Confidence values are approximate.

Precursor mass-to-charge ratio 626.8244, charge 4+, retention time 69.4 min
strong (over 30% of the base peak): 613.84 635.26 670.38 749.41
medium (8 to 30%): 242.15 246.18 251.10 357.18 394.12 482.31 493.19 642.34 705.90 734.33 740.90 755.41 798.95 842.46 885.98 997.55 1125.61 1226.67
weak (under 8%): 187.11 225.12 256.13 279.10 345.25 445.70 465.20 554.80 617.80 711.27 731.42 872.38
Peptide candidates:
1) LQDYDVSSVSALTQK[GG]LC[Carbamidomethyl]HVVK	99%
PTMs: a diglycine remnant of ubiquitin on K15 and carbamidomethylation on C17
Mass error: -2.2 ppm
Share of listed intensity explained: 89%
Protein's organism: Mus musculus
Measured neutral mass: 2503.268 Da
Interpreted peaks:
mz,ion
246.18,y2
345.25,y3
482.31,y4
642.34,y5
755.41,y6
997.55,y7
1125.61,y8
1226.67,y9
613.84,y9++
670.38,y10++
705.90,y11++
749.41,y12++
798.95,y13++
842.46,y14++
885.98,y15++
242.15,b2
357.18,b3
635.26,b5
734.33,b6
554.80,y8-NH3++
740.90,y12-NH3++
225.12,b2-NH3
187.11,internal VS
394.12,internal DYD
493.19,internal DYDV

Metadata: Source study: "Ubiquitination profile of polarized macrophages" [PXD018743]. The material is from Mus musculus. Sample details: material: macrophages; treatment: vehicle (PBS); extract: K-ε-GG ubiquitin remnant peptide enrichment. Digested with trypsin. Acquisition details: instrument Q Exactive, fragmentation HCD.